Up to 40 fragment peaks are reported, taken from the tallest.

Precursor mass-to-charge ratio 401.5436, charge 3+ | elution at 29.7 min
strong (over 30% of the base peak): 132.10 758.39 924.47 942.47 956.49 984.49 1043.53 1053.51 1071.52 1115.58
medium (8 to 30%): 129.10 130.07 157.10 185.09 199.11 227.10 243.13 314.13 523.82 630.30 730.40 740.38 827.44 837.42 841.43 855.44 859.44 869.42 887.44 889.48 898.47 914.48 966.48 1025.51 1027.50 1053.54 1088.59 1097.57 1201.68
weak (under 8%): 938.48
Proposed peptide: SPEKGRWTEL
Confidence: almost certain
Other possibilities: nothing close
Modified residues: none
Elemental formula: C53H83N15O17
Cleavages seen: 6 of 9
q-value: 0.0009
Protein: U5 small nuclear ribonucleoprotein 200 kDa helicase (SNRNP200, O75643)
Neutral mass: 1201.609 Da
Fragment assignments: y1 (132.10), y7 (889.48), y9 (1115.58), b2 (185.09), b3 (314.13), b7 (841.43), b8 (942.47), b9 (1071.52), y2-18 (243.13), y9-18 (1097.57), b8-18 (924.47), b9-18 (1053.51), a2 (157.10), a8 (914.48), a9 (1043.53)

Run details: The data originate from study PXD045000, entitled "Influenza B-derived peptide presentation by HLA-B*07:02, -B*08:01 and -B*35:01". The analysed material came from Homo sapiens. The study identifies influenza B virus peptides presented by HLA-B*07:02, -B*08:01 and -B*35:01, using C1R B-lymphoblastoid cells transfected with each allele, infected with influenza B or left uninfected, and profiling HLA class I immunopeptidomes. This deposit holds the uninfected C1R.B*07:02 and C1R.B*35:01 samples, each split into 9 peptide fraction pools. Sample details: strain: C1R.B*07:02; material: B-lymphoblastoid cells; genotype: transfected with HLA-B*07:02; treatment: uninfected; extract: HLA class I peptides immunopurified with W6/32 antibody; fraction: pool 6. These are peptides measured without any protease digest. Acquisition was done on Q Exactive.